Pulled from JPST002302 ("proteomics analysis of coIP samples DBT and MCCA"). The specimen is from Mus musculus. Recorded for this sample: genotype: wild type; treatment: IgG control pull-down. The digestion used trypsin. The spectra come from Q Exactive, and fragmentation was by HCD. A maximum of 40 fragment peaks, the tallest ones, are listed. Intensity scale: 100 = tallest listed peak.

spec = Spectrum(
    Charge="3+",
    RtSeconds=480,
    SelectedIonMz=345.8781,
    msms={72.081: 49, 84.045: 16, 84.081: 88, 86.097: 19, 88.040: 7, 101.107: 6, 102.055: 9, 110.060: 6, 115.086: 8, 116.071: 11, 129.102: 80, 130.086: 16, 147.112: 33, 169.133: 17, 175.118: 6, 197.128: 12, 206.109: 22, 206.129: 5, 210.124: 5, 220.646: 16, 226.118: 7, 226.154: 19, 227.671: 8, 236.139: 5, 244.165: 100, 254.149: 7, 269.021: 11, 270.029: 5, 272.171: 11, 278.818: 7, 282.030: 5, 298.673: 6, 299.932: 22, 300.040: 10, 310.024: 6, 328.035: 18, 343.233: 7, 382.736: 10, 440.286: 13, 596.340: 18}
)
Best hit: no peptide assigned
Precursor neutral mass: 1034.612 Da